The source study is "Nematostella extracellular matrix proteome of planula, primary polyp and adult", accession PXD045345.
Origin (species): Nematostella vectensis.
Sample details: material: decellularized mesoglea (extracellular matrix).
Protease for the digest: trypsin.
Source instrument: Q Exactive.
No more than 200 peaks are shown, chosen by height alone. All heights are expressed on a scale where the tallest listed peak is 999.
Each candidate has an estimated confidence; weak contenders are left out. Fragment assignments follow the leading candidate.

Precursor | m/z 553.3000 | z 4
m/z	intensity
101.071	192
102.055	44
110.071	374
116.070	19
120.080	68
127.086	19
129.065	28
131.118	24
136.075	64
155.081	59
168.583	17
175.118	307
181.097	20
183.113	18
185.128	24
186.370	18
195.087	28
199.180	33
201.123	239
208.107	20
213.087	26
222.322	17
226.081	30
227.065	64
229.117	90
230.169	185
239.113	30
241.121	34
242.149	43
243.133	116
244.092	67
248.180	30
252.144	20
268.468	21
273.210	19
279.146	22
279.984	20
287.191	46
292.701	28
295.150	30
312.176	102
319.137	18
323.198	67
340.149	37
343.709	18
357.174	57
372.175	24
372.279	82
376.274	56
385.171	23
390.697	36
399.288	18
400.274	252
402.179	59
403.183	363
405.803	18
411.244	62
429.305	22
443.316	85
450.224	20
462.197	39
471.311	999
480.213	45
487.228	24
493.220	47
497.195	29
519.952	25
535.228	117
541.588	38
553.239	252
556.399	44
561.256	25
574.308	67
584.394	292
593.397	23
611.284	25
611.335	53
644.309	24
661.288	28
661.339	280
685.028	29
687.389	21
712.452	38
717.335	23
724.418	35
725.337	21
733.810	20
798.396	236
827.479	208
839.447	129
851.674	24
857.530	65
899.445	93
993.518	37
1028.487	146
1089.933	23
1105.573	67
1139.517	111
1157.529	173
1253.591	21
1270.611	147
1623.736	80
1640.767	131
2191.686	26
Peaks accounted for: 175.12 is y1, 312.18 is y2, 411.24 is y3, 574.31 is y4, 661.34 is y5, 798.40 is y6, 899.45 is y7, 450.22 is y7^2, 1028.49 is y8, 1157.53 is y9, 1270.61 is y10, 287.19 is b1, 400.27 is b2, 471.31 is b3, 584.39 is b4, 712.45 is b5, 827.48 is b6, 295.15 is y2-NH3, 279.15 is y4-NH3^2, 644.31 is y5-NH3, 390.70 is y6-H2O^2, 1139.52 is y9-H2O, 1253.59 is y10-NH3, 372.28 is a2, 443.32 is a3, 556.40 is a4, 185.13 is internal-LA, 201.12 is internal-DI-CO, 229.12 is internal-DI, 239.11 is internal-TH, 242.15 is internal-LQ, 243.13 is internal-LE, 244.09 is internal-QD, 357.17 is internal-LQD, 372.18 is internal-LEE, 487.23 is internal-HSYV, 497.20 is internal-EETH, 101.07 is Q immonium, 102.06 is E immonium, 110.07 is H immonium, 136.08 is Y immonium, 230.17 is whole tag
Best candidate: [TMT6plex]-GLALQDILEETHSYVHR (prob. 0.99)
PTMs: a TMT 6/10/11-plex tag on the N-terminus
Chemical formula: C95[13C]4H157N26[15N]O30
Calculated mass: 2209.1694 Da
Precursor mass error: +0.7 ppm
Share of listed intensity explained: 66%
Backbone bonds with an ion: 16 of 16
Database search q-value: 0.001
Species: Nematostella vectensis
Neutral mass: 2209.171 Da
Residues whose order the peaks leave open: none